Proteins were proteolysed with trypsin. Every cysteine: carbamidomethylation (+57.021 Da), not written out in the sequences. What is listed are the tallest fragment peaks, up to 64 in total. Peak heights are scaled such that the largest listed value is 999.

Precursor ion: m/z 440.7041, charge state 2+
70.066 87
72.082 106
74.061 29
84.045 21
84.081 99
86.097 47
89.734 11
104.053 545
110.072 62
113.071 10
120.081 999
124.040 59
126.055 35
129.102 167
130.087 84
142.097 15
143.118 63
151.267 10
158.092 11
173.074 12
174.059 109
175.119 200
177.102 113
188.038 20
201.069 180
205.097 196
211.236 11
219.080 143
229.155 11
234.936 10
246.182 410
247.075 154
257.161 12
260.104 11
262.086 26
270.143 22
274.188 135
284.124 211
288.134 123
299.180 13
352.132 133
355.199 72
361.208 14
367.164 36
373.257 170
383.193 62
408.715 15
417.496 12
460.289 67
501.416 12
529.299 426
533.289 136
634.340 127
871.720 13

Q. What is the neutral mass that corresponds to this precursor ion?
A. 879.394 Da = 2 × (m/z − 1.00728).

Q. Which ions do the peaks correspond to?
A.
m/z 175.119: y1 +R
m/z 274.188: y2 +V
m/z 373.257: y3 +V
m/z 533.289: y4 +C
m/z 634.340: y5 +T
m/z 247.075: b2 +MD
m/z 158.092: y1-NH3
m/z 257.161: y2-NH3
m/z 219.080: a2
m/z 72.082: imm. V
m/z 74.061: imm. T
m/z 104.053: imm. M

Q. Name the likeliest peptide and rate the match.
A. MDTCVVR
Conf.: high, 98%

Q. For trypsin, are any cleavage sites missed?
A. Count: 0.